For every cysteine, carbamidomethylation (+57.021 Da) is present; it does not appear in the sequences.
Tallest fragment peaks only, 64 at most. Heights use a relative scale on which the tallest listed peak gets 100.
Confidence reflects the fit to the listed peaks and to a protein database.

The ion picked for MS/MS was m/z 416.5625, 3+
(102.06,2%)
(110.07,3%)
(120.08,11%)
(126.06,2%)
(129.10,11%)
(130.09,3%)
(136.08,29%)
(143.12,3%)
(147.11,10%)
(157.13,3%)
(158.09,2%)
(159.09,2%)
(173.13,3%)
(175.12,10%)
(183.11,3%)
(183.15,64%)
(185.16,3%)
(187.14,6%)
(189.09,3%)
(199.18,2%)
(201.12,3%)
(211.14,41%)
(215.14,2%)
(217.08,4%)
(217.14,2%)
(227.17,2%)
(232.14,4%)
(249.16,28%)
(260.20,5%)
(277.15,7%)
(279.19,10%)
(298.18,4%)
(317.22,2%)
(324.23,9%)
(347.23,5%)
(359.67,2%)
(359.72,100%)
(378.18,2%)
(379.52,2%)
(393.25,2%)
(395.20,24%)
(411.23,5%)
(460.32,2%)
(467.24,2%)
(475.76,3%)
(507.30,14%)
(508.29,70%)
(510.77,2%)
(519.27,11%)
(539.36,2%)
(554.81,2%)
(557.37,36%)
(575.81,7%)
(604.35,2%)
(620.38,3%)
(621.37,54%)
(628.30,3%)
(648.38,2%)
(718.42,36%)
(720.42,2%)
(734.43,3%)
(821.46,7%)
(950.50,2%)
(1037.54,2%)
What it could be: {"PLSESNIFKGR": "99%"}
Error: -1.1 ppm
Backbone bonds with an ion: 9 of 10
Termini: one end was not made by the enzyme
Residues whose order the peaks leave open: F8-K9
Fragment assignments:
102.06,Imm-E
120.08,Imm-F
158.09,y1-NH3
175.12,y1
183.15,a2
211.14,b2
232.14,y2
298.18,b3
411.23,y7++
467.24,y8-NH3++
475.76,y8++
507.30,y4
519.27,y9++
575.81,y10++
620.38,y5
628.30,b6
734.43,y6
821.46,y7
950.50,y8
1037.54,y9

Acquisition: The proteins were cleaved with trypsin. Instrument = Orbitrap Exploris 480; fragmentation = HCD.